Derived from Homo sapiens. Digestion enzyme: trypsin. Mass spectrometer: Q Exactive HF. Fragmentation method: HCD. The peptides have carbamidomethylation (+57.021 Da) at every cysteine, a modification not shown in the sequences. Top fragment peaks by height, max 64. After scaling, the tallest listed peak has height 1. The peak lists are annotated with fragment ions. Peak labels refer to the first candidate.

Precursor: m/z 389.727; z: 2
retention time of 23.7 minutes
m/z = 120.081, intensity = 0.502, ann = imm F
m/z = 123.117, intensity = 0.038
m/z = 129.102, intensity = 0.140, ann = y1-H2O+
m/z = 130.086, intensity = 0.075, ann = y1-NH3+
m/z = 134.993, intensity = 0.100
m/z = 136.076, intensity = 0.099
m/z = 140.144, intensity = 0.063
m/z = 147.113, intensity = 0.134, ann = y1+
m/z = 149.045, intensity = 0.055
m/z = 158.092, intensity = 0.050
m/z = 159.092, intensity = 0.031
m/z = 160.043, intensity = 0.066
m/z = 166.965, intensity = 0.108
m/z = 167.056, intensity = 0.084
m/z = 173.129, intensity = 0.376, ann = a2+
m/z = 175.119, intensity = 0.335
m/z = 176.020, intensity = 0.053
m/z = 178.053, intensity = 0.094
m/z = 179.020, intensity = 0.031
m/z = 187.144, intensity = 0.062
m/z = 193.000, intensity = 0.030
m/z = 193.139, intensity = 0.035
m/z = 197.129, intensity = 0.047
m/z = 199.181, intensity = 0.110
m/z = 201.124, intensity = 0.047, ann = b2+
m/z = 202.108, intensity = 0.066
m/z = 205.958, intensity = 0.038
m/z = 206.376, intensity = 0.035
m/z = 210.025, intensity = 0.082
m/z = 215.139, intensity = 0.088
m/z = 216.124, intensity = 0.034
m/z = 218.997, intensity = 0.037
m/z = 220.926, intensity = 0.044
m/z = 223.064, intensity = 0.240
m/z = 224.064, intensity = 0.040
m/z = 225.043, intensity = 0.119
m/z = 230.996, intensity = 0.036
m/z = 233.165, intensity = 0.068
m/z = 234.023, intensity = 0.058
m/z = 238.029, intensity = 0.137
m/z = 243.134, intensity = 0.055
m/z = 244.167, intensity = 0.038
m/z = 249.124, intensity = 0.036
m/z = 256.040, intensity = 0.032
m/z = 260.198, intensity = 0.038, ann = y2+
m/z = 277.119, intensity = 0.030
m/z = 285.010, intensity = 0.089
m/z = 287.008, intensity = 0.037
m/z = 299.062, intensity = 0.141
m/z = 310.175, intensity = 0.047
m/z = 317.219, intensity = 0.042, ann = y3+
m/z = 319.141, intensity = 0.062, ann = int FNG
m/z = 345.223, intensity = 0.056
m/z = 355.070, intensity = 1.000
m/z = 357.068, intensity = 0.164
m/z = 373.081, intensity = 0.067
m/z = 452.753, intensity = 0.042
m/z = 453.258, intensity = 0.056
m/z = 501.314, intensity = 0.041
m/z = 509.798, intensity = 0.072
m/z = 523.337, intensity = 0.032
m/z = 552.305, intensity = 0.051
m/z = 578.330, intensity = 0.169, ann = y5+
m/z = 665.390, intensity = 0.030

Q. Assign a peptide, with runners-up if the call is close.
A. SIFNGLK
Certainty: fairly confident, 90%
Competing matches: none

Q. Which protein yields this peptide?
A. D-ribitol-5-phosphate cytidylyltransferase (CRPPA, A4D126), residues 129 to 135.

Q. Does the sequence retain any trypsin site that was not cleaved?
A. The peptide contains none.

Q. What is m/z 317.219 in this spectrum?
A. The ion y3+ gives the peak at m/z 317.219; it corresponds to the last 3 residues (GLK), charge 1+.